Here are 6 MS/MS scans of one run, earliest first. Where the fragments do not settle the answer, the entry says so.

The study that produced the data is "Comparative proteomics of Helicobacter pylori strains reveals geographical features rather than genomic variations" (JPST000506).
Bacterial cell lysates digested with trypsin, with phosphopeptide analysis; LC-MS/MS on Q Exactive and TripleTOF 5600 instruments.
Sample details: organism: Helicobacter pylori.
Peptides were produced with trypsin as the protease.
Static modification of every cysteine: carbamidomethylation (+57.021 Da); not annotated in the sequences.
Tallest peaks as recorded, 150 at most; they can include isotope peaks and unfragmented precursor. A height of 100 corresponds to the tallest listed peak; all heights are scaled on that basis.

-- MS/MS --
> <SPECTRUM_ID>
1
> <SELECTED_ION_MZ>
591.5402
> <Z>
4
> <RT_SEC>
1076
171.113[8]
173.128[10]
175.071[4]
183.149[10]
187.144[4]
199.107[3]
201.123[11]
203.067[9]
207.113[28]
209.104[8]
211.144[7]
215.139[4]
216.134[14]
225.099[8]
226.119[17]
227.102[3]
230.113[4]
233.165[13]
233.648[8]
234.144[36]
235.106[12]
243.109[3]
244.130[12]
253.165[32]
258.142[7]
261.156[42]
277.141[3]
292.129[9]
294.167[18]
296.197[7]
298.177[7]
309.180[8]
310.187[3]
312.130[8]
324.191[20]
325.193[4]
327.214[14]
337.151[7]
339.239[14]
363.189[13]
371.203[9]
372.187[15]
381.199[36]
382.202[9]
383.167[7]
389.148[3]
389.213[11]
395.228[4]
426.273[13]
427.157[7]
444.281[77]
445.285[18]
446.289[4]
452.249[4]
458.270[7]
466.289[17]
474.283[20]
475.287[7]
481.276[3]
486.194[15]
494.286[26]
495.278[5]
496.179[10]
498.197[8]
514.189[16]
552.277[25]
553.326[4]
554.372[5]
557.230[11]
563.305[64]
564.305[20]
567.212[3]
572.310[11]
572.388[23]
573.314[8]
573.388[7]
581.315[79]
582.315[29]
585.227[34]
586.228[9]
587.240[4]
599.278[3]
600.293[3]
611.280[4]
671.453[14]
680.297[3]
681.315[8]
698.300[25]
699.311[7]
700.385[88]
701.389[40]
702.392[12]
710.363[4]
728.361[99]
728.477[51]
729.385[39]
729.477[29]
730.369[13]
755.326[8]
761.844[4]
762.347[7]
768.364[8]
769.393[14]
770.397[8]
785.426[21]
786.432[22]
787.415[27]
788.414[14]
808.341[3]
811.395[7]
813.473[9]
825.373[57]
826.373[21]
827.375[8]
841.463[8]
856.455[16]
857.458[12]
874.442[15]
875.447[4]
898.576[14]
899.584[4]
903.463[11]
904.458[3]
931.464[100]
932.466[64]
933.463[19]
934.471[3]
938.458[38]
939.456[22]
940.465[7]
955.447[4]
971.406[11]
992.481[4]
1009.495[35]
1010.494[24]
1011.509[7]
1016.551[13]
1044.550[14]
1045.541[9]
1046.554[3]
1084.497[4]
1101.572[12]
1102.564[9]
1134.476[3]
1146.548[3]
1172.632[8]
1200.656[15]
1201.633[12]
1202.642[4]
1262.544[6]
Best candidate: RHSLSFLSDSSHALGSEYQNK
Confidence in the match: high, 99%
Calculated mass: 2362.1302 Da
Mass error: +0.6 ppm
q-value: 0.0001
Interpreted peaks: 581.315 [b5], 563.305 [b5-18], 825.373 [y7], 261.156 [y2], 938.458 [y8], 381.199 [b3], 1009.495 [y9], 582.315 [b5 13C], 494.286 [b4], 552.277 [y4], 1010.494 [y9 13C], 939.456 [y8 13C], 826.373 [y7 13C], 564.305 [b5-18 13C], 294.167 [b2], 466.289 [a4], 372.187 [y3-17], 363.189 [b3-18], 244.130 [y2-17], 389.213 [y3], 813.473 [a7], 371.203 [y3-18], 382.202 [b3 13C], 841.463 [b7], 681.315 [y5], 312.130 [internal SSH], 827.375 [y7 13C2], 383.167 [internal SSHA], 427.157 [internal DSSH], 940.465 [y8 13C2], 258.142 [internal LGS], 761.844 [y14^2], 808.341 [y7-17], 1146.548 [y10], 600.293 [b11-18^2], 277.141 [b2-17]

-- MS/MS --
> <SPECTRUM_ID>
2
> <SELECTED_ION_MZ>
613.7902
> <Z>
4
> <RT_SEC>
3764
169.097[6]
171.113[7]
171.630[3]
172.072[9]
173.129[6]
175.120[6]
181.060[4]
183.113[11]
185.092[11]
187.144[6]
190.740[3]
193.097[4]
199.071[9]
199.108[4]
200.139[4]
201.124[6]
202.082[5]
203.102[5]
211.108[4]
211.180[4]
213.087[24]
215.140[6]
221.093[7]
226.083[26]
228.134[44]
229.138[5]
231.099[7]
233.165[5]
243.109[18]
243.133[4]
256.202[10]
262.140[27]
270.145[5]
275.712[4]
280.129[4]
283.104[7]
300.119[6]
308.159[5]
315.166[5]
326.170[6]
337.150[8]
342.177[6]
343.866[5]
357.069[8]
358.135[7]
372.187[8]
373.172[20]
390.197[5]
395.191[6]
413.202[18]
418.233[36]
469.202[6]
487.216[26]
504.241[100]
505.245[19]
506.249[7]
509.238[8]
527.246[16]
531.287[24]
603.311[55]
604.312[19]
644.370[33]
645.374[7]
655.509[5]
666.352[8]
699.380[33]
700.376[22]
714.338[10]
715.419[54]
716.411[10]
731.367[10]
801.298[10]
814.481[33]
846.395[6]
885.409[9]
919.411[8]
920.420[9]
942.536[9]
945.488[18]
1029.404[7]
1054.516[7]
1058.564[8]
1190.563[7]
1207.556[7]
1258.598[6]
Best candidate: ETLNSLEQHTAYYGNQVNQDK
Confidence in the match: fairly high, 90%
Calculated mass: 2451.1302 Da
Mass error: +0.6 ppm
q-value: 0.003
Interpreted peaks: 504.241 [y4], 603.311 [y5], 262.140 [y2], 487.216 [y4-17], 213.087 [b2-18], 373.172 [y3-17], 604.312 [y5 13C], 505.245 [y4 13C], 527.246 [b5-18], 731.367 [y6], 714.338 [y6-17], 885.409 [y8-17], 372.187 [y3-18], 358.135 [internal NQD], 231.099 [b2], 506.249 [y4 13C2], 1207.556 [b11-17], 326.170 [b3-18], 342.177 [internal NQV], 315.166 [internal LNS], 390.197 [y3], 203.102 [a2]

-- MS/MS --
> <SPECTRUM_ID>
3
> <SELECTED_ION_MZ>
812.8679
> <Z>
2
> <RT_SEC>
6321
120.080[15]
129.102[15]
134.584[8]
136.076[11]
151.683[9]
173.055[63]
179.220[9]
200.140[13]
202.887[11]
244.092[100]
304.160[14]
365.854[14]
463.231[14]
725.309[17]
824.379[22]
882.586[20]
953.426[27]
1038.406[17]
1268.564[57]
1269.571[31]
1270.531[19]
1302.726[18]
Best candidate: DGALSDIEVEYEER
Confidence in the match: high, 99%
Calculated mass: 1623.7264 Da
Mass error: -3.2 ppm
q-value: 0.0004
Interpreted peaks: 244.092 [b3], 173.055 [b2], 1268.564 [y10], 1269.571 [y10 13C], 953.426 [y7], 824.379 [y6], 725.309 [y5], 304.160 [y2], 136.076 [imm. Y]

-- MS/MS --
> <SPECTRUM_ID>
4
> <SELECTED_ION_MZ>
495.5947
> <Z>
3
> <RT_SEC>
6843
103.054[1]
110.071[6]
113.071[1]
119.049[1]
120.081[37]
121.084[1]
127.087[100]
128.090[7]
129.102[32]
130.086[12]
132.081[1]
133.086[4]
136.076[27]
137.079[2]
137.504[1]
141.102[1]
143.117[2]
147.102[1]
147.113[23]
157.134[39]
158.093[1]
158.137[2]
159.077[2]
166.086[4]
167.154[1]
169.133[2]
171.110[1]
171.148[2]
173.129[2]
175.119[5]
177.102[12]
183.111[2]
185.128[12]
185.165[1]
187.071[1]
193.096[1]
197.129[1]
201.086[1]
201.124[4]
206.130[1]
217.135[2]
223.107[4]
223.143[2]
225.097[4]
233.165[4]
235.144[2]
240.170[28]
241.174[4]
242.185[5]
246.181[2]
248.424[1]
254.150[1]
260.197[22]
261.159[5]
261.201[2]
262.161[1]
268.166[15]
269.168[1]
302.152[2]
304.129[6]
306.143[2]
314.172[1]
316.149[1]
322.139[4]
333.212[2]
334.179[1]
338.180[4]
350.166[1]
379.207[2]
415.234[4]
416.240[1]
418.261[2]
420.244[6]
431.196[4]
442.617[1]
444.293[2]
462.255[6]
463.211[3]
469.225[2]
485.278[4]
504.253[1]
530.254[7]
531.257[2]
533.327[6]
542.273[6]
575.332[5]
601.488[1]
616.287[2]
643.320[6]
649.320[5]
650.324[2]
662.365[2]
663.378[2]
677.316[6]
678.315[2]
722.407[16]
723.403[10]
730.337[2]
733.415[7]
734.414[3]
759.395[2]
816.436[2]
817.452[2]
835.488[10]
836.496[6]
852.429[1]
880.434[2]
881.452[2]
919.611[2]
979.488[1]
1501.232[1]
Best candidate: AIASYVM[Oxidation]AEISSVK
Confidence in the match: low, 50%
Other candidates: AIASYVM[Oxidation]AELSSVK, low, 50%
The sequence fits with Ile and with Leu.
Interpreted peaks (first sequence): 157.134 [a2], 129.102 [y1-18], 136.076 [imm. Y], 147.113 [y1], 185.128 [b2], 130.086 [y1-17], 733.415 [y7], 304.129 [internal ASY-18], 533.327 [y5], 420.244 [y4], 322.139 [internal ASY], 734.414 [y7 13C], 880.434 [y8], 137.079 [imm. Y 13C], 158.137 [a2 13C], 333.212 [y3], 246.181 [y2], 662.365 [y6], 314.172 [internal AEI]

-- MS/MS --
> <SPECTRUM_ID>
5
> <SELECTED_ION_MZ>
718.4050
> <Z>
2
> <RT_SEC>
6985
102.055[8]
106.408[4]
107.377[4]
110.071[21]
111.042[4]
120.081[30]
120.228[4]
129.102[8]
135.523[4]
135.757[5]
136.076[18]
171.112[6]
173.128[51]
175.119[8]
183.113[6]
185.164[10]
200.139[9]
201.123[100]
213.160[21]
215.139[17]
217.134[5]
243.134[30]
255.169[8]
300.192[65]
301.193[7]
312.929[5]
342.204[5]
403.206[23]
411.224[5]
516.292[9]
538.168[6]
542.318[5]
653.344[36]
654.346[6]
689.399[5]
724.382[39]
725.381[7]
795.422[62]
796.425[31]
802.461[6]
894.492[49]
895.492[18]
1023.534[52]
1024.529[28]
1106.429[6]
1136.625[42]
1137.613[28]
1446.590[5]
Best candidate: SLVLEVAAHLGGNR
Confidence in the match: high, 99%
Calculated mass: 1434.7943 Da
Mass error: +0.8 ppm
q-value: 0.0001
Interpreted peaks: 201.123 [b2], 300.192 [b3], 795.422 [y8], 1023.534 [y10], 173.128 [a2], 894.492 [y9], 1136.625 [y11], 724.382 [y7], 653.344 [y6], 796.425 [y8 13C], 243.134 [internal LE], 1024.529 [y10 13C], 403.206 [y4], 213.160 [internal LV], 110.071 [imm. H], 895.492 [y9 13C], 215.139 [internal LE-28], 185.164 [internal LV-28], 516.292 [y5], 175.119 [y1], 102.055 [imm. E], 725.381 [y7 13C], 301.193 [b3 13C], 654.346 [y6 13C], 171.112 [internal VA], 183.113 [b2-18], 542.318 [b5], 342.204 [internal VLE]

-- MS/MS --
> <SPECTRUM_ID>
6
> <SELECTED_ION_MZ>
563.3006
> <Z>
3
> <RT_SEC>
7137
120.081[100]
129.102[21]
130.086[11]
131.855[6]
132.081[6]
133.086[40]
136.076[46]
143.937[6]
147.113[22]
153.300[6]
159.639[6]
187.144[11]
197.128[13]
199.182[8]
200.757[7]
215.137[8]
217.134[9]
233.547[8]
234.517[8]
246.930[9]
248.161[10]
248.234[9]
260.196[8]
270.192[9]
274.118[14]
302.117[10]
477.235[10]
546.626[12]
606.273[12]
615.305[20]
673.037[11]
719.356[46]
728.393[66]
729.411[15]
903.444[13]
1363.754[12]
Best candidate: ELRDTILQLENDTK
Confidence in the match: high, 99%
Calculated mass: 1686.8788 Da
Mass error: +0.7 ppm
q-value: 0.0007
Interpreted peaks: 728.393 [b6], 719.356 [y6], 147.113 [y1], 129.102 [y1-18], 615.305 [b5], 606.273 [y5], 130.086 [y1-17], 477.235 [y4], 248.161 [y2], 215.137 [a2]